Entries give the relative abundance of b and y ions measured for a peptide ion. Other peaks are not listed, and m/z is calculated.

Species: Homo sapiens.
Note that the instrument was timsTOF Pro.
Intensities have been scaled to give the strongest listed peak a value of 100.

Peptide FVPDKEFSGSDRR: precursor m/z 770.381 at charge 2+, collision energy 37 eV
331.22 80 y2
590.30 60 y5
677.33 100 y6
716.36 56 b6
824.40 49 y7
953.44 40 y8
1081.54 30 y9
1209.54 23 b11

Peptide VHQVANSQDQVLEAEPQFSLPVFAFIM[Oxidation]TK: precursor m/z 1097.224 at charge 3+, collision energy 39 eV
237.13 36 b2
248.16 49 y2
395.20 36 y3
464.26 50 b4
508.28 40 y4
535.29 52 y9++
535.30 55 b5
554.26 73 b10++
591.83 34 y10++
603.80 61 b11++
649.34 55 b6
655.35 46 y5
660.34 57 b12++
708.88 47 y12++
724.86 66 b13++
726.39 40 y6
736.37 16 b7
760.38 79 b14++
821.44 100 y14++
824.90 59 b15++
864.43 45 b8
873.43 41 b16++
873.45 33 y7
885.96 42 y15++
921.48 65 y16++
937.46 47 b17++
979.46 15 b9
986.00 18 y17++
1010.99 52 b18++
1042.54 17 y18++
1054.51 38 b19++
1069.58 77 y9
1107.52 26 b10
1111.05 42 b20++
1159.57 28 b21++
1182.66 38 y10
1206.59 28 b11
1209.11 64 b22++
1269.69 27 y11
1318.16 47 b24++
1319.67 31 b12
1321.16 31 y23++
1378.19 28 y24++
1391.70 25 b25++
1416.76 17 y12
1448.24 61 b26++
1448.71 7 b13
1519.75 32 b14
1521.76 29 b27++
1527.27 26 y27++
1544.82 30 y13
1641.87 37 y14
1648.79 32 b15

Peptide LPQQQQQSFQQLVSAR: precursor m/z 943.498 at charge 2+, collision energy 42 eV
333.19 100 y3
339.20 20 b3
432.26 49 y4
467.26 34 b4
545.34 48 y5
595.32 31 b5
673.40 43 y6
723.38 37 b6
801.46 16 y7
851.44 51 b7
938.47 23 b8
948.53 13 y8
1035.56 36 y9
1085.54 36 b9
1163.62 12 y10
1213.60 16 b10
1291.68 37 y11
1341.65 5 b11
1419.73 13 y12
1675.85 15 y14

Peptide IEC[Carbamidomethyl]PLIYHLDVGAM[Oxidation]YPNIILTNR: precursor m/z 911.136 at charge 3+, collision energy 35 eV
243.13 34 b2
289.16 21 y2
365.23 41 y6++
390.21 30 y3
403.16 57 b3
422.26 36 y7++
470.78 100 y8++
500.22 30 b4
503.29 50 y4
552.31 62 y9++
613.30 23 b5
616.38 28 y5
625.83 23 y10++
627.81 40 b10++
677.35 23 b11++
689.86 32 y12++
705.86 24 b12++
726.39 17 b6
729.46 34 y6
739.40 20 y13++
741.38 24 b13++
796.91 16 y14++
814.89 18 b14++
843.50 23 y7
853.45 12 y15++
889.45 31 b7
896.43 38 b15++
921.98 27 y16++
940.56 51 y8
1001.97 20 b17++
1003.51 20 y17++
1026.51 13 b8
1058.52 30 b18++
1060.05 20 y18++
1103.62 11 y9
1115.06 42 b19++
1116.60 9 y19++
1165.12 26 y20++
1171.60 22 b20++
1222.12 19 b21++
1245.14 16 y21++
1250.66 21 y10
1254.62 16 b10
1309.66 25 y22++
1353.69 11 b11
1592.81 8 y14

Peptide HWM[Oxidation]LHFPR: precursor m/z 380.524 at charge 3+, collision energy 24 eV
272.17 100 y2
419.24 89 y3
471.18 67 b3
556.30 73 y4
584.26 15 b4
669.38 59 y5

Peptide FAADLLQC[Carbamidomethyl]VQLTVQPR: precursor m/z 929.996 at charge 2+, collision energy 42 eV
272.17 81 y2
400.23 37 y3
405.18 61 b4
518.26 10 b5
600.35 100 y5
759.40 10 b7
841.49 58 y7
940.56 42 y8
1100.59 31 y9
1146.56 57 b10
1228.65 39 y10
1341.73 36 y11

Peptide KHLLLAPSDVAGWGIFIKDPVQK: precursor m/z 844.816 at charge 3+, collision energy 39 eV
266.16 32 b2
275.17 25 y2
379.25 31 b3
471.29 81 y4
487.79 40 y8++
488.28 44 b9++
492.33 42 b4
537.82 40 b10++
572.84 38 y10++
573.34 37 b11++
586.32 6 y5
601.85 34 b12++
605.41 53 b5
665.88 39 y11++
676.45 42 b6
694.39 38 y12++
694.89 25 b13++
714.41 45 y6
723.40 59 b14++
729.91 39 y13++
779.94 39 b15++
827.50 21 y7
836.96 36 y15++
853.47 35 b16++
910.02 47 b17++
929.00 100 y17++
964.52 25 y18++
974.57 22 y8
975.56 18 b9
1021.06 21 y19++
1031.58 29 b19++
1074.63 28 b10
1077.60 27 y20++
1087.65 13 y9
1129.64 12 b21++
1134.14 12 y21++
1144.67 24 y10
1145.67 24 b11
1202.67 26 y22++
1202.69 8 b12

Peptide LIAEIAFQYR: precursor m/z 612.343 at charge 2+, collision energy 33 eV
227.18 16 b2
298.21 79 b3
338.18 29 y2
427.26 51 b4
466.24 21 y3
613.31 100 y4
684.35 95 y5
797.43 67 y6
926.47 52 y7
997.51 89 y8
1110.59 28 y9

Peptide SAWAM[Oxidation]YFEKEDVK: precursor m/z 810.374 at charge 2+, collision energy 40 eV
246.18 100 y2
345.16 55 b3
416.19 52 b4
490.25 55 y4
563.23 27 b5
618.35 59 y5
726.29 9 b6
747.39 40 y6
894.46 61 y7
1057.52 34 y8
1204.56 31 y9
1275.59 56 y10
1374.57 21 b11

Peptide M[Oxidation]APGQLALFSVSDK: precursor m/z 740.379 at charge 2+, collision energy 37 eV
219.08 10 b2
349.17 100 y3
685.33 34 b7
795.42 55 y7
866.46 11 y8
979.55 72 y9
1261.68 52 y12

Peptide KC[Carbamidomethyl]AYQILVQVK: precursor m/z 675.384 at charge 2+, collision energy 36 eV
246.18 98 y2
289.13 43 b2
360.17 29 b3
374.24 70 y3
473.31 39 y4
523.23 49 b4
586.39 100 y5
651.29 83 b5
699.48 33 y6
764.38 47 b6
827.53 32 y7
877.46 24 b7
976.53 13 b8
990.60 40 y8
1061.64 21 y9
1104.59 41 b9
1203.66 9 b10
1221.67 17 y10

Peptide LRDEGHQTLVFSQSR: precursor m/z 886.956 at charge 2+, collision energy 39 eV
270.19 78 b2
385.22 100 b3
477.24 32 y4
514.26 17 b4
571.28 19 b5
624.31 21 y5
708.34 43 b6
723.38 16 y6
836.46 21 y7
937.51 49 y8
1149.60 45 b10